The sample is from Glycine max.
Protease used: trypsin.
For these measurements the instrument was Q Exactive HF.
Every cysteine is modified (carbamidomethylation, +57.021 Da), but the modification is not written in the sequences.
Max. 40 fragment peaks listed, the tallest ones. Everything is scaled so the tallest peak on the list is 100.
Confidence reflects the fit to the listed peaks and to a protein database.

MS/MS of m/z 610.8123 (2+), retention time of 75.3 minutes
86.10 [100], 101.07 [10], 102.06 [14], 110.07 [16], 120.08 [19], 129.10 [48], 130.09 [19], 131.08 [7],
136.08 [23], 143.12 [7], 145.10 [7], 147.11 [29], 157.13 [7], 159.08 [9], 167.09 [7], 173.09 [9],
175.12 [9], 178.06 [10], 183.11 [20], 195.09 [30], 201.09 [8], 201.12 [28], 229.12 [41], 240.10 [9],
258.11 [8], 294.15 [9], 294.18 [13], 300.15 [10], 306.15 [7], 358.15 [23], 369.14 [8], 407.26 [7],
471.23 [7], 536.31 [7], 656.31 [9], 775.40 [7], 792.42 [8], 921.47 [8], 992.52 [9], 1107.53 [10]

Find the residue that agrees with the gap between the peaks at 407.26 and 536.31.
The spacing comes out at 129.05. That corresponds to glutamate (E), residue mass 129.04.

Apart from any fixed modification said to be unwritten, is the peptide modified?
Modifications to report: none.

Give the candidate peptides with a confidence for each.
LDAEQQELFK
Probability correct: 0.99
Competing matches: nothing close

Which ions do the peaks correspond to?
147.11 (y1) | 294.18 (y2) | 407.26 (y3) | 536.31 (y4) | 792.42 (y6) | 921.47 (y7) | 1107.53 (y9) | 229.12 (b2) | 300.15 (b3) | 129.10 (y1-H2O) | 130.09 (y1-NH3) | 775.40 (y6-NH3) | 201.12 (a2) | 173.09 (internal AE-CO) | 201.09 (internal AE) | 240.10 (internal EQ-H2O) | 258.11 (internal EQ) | 86.10 (imm(L/I)) | 101.07 (imm(Q)) | 102.06 (imm(E)) | 120.08 (imm(F))

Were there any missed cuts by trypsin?
Zero.

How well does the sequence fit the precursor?
Taking 610.8115 as the calculated m/z, the error equals +1.3 ppm.

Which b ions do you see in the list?
b2 and b3.

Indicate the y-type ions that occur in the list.
y1, y2, y3, y4, y6, y7 and y9.